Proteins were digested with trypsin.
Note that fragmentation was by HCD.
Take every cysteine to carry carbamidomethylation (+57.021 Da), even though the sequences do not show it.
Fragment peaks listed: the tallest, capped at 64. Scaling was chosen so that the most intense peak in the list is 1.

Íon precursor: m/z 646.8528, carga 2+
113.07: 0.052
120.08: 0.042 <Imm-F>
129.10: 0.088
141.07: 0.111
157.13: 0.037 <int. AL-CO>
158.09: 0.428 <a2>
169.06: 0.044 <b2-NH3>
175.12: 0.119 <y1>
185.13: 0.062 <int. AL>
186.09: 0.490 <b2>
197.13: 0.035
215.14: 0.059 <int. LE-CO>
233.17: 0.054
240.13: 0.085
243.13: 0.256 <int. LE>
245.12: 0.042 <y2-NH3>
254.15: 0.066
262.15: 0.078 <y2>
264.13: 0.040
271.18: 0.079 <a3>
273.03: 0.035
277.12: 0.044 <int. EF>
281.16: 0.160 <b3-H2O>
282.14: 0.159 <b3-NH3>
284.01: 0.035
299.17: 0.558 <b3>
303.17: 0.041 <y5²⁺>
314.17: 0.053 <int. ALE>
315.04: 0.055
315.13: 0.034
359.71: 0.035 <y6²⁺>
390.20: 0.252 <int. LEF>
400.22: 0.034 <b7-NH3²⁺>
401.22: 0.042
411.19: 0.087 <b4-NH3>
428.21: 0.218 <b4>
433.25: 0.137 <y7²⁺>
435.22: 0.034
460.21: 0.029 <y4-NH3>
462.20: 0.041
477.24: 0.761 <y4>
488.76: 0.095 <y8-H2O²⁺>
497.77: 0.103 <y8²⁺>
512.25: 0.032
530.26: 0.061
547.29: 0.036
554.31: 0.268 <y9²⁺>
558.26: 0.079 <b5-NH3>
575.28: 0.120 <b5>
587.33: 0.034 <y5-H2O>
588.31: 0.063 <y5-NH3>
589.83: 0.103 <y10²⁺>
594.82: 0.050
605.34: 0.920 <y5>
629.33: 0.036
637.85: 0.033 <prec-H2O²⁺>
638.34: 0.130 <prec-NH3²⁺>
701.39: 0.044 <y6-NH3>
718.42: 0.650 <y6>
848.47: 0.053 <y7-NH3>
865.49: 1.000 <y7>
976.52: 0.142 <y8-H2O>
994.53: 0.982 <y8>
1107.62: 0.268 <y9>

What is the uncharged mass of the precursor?
1291.691 Da, i.e. (m/z − 1.00728) × 2.

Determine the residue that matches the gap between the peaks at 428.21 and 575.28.
The step is 147.07; phenylalanine (F) has residue mass 147.07 and matches it.

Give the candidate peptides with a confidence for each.
NALEFIKSQSR 99%